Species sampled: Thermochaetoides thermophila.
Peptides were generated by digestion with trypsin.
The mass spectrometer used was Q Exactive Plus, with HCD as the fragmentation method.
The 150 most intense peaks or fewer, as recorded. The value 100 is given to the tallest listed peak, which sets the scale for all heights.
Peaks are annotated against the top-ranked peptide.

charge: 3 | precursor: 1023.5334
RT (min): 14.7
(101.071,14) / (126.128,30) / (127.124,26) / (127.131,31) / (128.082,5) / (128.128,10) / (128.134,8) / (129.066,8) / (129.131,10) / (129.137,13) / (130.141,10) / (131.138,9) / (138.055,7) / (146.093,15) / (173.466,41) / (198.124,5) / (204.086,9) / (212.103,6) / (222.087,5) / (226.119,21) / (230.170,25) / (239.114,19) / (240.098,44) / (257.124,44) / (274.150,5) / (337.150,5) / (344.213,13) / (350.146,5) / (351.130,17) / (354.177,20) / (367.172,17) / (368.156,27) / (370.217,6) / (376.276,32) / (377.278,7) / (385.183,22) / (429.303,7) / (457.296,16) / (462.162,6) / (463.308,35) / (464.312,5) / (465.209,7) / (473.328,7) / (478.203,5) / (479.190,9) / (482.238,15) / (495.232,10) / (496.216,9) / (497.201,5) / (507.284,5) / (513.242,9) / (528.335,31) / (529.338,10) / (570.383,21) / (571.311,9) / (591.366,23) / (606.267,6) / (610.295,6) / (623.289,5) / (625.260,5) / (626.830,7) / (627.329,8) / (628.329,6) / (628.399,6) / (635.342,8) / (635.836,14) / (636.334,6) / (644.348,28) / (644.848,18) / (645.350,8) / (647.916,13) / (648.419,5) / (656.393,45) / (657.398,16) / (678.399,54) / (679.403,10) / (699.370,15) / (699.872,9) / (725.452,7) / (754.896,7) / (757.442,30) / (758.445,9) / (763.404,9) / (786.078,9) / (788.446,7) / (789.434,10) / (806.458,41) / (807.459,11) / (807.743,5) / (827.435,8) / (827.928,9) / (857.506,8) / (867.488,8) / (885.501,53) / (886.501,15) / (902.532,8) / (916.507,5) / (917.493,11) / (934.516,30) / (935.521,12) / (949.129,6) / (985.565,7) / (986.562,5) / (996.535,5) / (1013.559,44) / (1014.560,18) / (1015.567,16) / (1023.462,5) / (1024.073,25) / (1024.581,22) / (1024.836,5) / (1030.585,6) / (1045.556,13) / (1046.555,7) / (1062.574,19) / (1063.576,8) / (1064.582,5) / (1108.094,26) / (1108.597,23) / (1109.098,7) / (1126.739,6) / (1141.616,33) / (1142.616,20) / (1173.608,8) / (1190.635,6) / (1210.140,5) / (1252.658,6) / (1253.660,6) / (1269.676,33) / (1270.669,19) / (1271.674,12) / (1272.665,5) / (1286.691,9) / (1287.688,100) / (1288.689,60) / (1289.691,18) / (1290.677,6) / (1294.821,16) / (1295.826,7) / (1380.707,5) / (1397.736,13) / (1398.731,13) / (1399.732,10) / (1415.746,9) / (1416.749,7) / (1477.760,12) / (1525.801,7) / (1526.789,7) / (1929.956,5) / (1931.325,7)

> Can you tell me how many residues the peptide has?
Residues: 22.

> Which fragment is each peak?
- immonium Q, 101.071
- tag reporter, 126.128
- tag reporter, 127.124
- tag reporter, 127.131
- tag reporter, 128.128
- tag reporter, 128.134
- tag reporter, 129.131
- tag reporter, 129.137
- tag reporter, 130.141
- tag reporter, 131.138
- int(QP-CO), 198.124
- int(QP), 226.119
- tag ion, 230.170
- int(QQ), 257.124
- b1, 344.213
- int(QQP), 354.177
- y1, 376.276
- y1 isotope, 377.278
- int(QQQ), 385.183
- a2, 429.303
- b2, 457.296
- y2, 463.308
- y2 isotope, 464.312
- int(QQQP), 482.238
- int(QQQQ), 513.242
- b3, 528.335
- b3 isotope, 529.338
- y3, 591.366
- int(PQQQQ), 610.295
- a4, 628.399
- y9-H2O^2+, 635.342
- y9-NH3^2+, 635.836
- y9-NH3^2+ isotope, 636.334
- y9^2+, 644.348
- y9^2+ isotope, 644.848
- y9^2+ 2nd isotope, 645.350
- b4, 656.393
- b4 isotope, 657.398
- y4, 678.399
- y4 isotope, 679.403
- y10-H2O^2+, 699.370
- y10-H2O^2+ isotope, 699.872
- b5, 757.442
- b5 isotope, 758.445
- y11-H2O^2+, 763.404
- y5-H2O, 788.446
- y5-NH3, 789.434
- y5, 806.458
- y5 isotope, 807.459
- y12-H2O^2+, 827.435
- y12-NH3^2+, 827.928
- a6, 857.506
- b6-H2O, 867.488
- b6, 885.501
- b6 isotope, 886.501
- y6-H2O, 916.507
- y6-NH3, 917.493
- y6, 934.516
- y6 isotope, 935.521
- a7, 985.565
- a7 isotope, 986.562
- b7-NH3, 996.535
- b7, 1013.559
- b7 isotope, 1014.560
- b7 2nd isotope, 1015.567
- y7-NH3, 1045.556
- y7-NH3 isotope, 1046.555
- y7, 1062.574
- y7 isotope, 1063.576
- y7 2nd isotope, 1064.582
- b8, 1141.616
- b8 isotope, 1142.616
- y8-NH3, 1173.608
- y8, 1190.635
- b9-NH3, 1252.658
- b9-NH3 isotope, 1253.660
- b9, 1269.676
- b9 isotope, 1270.669
- b9 2nd isotope, 1271.674
- y9, 1287.688
- y9 isotope, 1288.689
- y9 2nd isotope, 1289.691
- b10-NH3, 1380.707
- b10, 1397.736
- b10 isotope, 1398.731
- b10 2nd isotope, 1399.732
- y10, 1415.746
- y10 isotope, 1416.749
- b11, 1525.801
- y11-NH3, 1526.789

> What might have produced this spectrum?
[TMT6plex]-NLAQTQQQQQQQQPQQQQSQSK[TMT6plex] - high, 99%